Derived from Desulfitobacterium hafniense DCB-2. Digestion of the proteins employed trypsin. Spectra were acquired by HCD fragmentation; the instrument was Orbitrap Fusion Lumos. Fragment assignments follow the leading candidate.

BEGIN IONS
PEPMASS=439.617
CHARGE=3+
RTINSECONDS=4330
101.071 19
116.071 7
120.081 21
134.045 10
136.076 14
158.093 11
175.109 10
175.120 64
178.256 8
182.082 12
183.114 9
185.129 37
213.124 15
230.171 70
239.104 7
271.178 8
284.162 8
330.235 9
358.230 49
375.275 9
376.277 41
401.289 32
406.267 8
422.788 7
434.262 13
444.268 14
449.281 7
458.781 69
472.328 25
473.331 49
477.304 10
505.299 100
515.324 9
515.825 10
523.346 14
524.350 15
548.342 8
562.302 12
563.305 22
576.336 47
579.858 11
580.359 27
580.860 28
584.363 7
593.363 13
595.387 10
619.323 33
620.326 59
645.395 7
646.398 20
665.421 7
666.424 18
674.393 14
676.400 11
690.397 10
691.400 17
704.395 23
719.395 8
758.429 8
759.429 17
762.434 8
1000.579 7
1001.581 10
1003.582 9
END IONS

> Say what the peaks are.
* 175.120 = y(1) +R
* 401.289 = y(3) +IL
* 444.268 = b(2) +(tmt)-VD
* 458.781 = b(4)^2+ +K(tmt)D
* 515.324 = b(5)^2+ +I
* 158.093 = y(1)-17
* 271.178 = y(2)-17
* 230.171 = whole tag
* 515.825 = b(5)^2+ isotope

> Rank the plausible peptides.
(tmt)-VDK(tmt)DILR [85%]; else other [15%]

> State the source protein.
DNA polymerase III subunit alpha (Dhaf_2410, B8FTK4), residues 119 to 125.

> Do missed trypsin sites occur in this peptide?
Uncut after K3; total 1.